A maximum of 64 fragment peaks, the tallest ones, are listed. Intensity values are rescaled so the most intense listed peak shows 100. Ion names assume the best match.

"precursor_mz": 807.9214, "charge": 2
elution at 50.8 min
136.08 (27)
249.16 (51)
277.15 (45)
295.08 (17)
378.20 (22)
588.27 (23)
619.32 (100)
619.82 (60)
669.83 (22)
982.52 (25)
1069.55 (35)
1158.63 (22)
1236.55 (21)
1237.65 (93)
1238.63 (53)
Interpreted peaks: 982.52 = y8 | 1069.55 = y9 | 1237.65 = y11 | 619.32 = y11++ | 669.83 = y12++ | 277.15 = b2 | 378.20 = b3 | 249.16 = a2 | 136.08 = imm(Y)
Interpretation: YLTPASGFQSLQFR (confidence 90%)
PTMs: none
Molecular formula: C75H111N19O21
Calculated mass: 1613.8202 Da
Precursor error: +5.0 ppm
Share of listed intensity explained: 68%
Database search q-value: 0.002
Protein's organism: Caenorhabditis elegans
Measured neutral mass: 1613.828 Da
Stretches of unproven order: Y1-L2, P4-A5, G7-R14

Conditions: Sample source (organism): Caenorhabditis elegans. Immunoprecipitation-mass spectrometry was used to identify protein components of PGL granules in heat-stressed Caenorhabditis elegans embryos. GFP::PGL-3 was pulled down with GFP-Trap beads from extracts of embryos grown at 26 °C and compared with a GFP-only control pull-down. Recorded for this sample: material: embryos; treatment: heat stress (26 °C); extract: GFP-Trap immunoprecipitation. Proteins were subjected to digestion with trypsin. Instrument: Orbitrap Exploris 480, HCD.